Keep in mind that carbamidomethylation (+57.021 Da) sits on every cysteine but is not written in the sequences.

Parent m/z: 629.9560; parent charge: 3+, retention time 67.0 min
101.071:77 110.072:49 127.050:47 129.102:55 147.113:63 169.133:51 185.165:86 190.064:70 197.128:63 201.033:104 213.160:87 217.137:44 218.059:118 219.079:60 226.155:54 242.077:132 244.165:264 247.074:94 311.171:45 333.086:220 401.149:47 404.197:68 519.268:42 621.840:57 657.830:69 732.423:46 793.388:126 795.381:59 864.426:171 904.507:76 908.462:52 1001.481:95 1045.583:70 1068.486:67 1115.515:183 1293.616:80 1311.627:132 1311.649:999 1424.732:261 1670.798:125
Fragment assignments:
y1 +K	147.113
y2 +P	244.165
y3 +C	404.197
y6 +FEL	793.388
y7 +A	864.426
y8 +H	1001.481
y11 +PVN	1311.649
y12 +L	1424.732
y14 +DM	1670.798
b2 +GC	218.059
b3 +D	333.086
y1-H2O	129.102
y2-H2O	226.155
a2	190.064
PV-CO internal	169.133
PV internal	197.128
DM-CO internal	219.079
DM internal	247.074
PVN internal	311.171
PVNHA internal	519.268
imm(H)	110.072
Best match: GCDMLPVNHAFELCPK
Confidence: 99%
Mods: only the fixed ones; Precursor error: -0.8 ppm; Matched intensity: 67%; Cleavages seen: 10 of 15

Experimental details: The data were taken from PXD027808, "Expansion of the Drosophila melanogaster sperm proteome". Taxon: Drosophila melanogaster. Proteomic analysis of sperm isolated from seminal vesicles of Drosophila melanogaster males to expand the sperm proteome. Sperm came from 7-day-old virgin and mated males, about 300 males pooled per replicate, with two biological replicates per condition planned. Recorded for this sample: strain: w1118; material: sperm from seminal vesicles; time: 7 days old; medium: cornmeal medium. The proteins had been digested by trypsin. Note that the instrument was Q Exactive.